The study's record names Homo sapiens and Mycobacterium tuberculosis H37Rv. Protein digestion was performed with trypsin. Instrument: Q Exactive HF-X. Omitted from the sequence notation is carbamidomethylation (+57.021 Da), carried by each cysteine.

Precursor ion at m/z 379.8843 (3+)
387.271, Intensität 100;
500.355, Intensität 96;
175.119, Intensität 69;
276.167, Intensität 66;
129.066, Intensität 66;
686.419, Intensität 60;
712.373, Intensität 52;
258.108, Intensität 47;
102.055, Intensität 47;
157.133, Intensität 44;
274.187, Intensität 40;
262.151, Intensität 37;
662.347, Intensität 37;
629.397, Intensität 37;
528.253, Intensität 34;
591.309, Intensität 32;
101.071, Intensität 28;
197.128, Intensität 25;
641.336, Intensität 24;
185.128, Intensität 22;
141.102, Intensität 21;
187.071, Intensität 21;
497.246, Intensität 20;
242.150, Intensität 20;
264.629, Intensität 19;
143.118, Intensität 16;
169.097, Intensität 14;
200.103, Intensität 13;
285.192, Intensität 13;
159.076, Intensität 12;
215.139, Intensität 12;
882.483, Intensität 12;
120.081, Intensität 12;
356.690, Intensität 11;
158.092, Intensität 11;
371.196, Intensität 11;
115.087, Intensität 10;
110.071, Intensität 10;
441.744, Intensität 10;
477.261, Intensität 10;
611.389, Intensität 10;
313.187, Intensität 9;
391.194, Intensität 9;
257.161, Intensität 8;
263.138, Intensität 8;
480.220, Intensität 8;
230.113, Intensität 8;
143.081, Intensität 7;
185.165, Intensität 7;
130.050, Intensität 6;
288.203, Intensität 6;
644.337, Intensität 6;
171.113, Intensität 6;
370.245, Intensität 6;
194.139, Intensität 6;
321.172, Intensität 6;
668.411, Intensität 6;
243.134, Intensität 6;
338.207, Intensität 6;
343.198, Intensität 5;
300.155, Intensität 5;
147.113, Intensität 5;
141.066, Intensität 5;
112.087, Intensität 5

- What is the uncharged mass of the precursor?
  That works out to 1136.631 Da: (m/z − 1.00728) × 3.

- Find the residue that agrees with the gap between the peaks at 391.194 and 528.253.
  Gap 137.059: histidine (H), residue mass 137.059.

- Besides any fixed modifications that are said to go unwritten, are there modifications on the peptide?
  Nope.

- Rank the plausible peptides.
  1. IAAGIALHDTR - 99%

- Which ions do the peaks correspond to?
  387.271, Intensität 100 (unknown);
500.355, Intensität 96 (unknown);
175.119, Intensität 69 (y1);
276.167, Intensität 66 (y2);
129.066, Intensität 66 (unknown);
686.419, Intensität 60 (unknown);
712.373, Intensität 52 (y6);
258.108, Intensität 47 (unknown);
102.055, Intensität 47 (unknown);
157.133, Intensität 44 (a2);
274.187, Intensität 40 (unknown);
262.151, Intensität 37 (unknown);
662.347, Intensität 37 (unknown);
629.397, Intensität 37 (unknown);
528.253, Intensität 34 (y4);
591.309, Intensität 32 (unknown);
101.071, Intensität 28 (unknown);
197.128, Intensität 25 (unknown);
641.336, Intensität 24 (y5);
185.128, Intensität 22 (b2);
141.102, Intensität 21 (unknown);
187.071, Intensität 21 (unknown);
497.246, Intensität 20 (unknown);
242.150, Intensität 20 (int(AGI));
264.629, Intensität 19 (y4++);
143.118, Intensität 16 (unknown);
169.097, Intensität 14 (unknown);
200.103, Intensität 13 (int(AAG));
285.192, Intensität 13 (a4);
159.076, Intensität 12 (unknown);
215.139, Intensität 12 (unknown);
882.483, Intensität 12 (y8);
120.081, Intensität 12 (unknown);
356.690, Intensität 11 (y6++);
158.092, Intensität 11 (y1-NH3);
371.196, Intensität 11 (unknown);
115.087, Intensität 10 (unknown);
110.071, Intensität 10 (imm H);
441.744, Intensität 10 (y8++);
477.261, Intensität 10 (y9++);
611.389, Intensität 10 (unknown);
313.187, Intensität 9 (b4);
391.194, Intensität 9 (y3);
257.161, Intensität 8 (unknown);
263.138, Intensität 8 (unknown);
480.220, Intensität 8 (unknown);
230.113, Intensität 8 (unknown);
143.081, Intensität 7 (unknown);
185.165, Intensität 7 (unknown);
130.050, Intensität 6 (unknown);
288.203, Intensität 6 (unknown);
644.337, Intensität 6 (unknown);
171.113, Intensität 6 (unknown);
370.245, Intensität 6 (unknown);
194.139, Intensität 6 (unknown);
321.172, Intensität 6 (y5++);
668.411, Intensität 6 (unknown);
243.134, Intensität 6 (unknown);
338.207, Intensität 6 (unknown);
343.198, Intensität 5 (unknown);
300.155, Intensität 5 (unknown);
147.113, Intensität 5 (unknown);
141.066, Intensität 5 (unknown);
112.087, Intensität 5 (imm R-NH3)
Looks chimeric with: AGEILVR, 2+, precursor 379.23. Ions: b2 129.066, b3 258.108, y2 274.187, y3 387.271, y4 500.355, y5 629.397, y6 686.419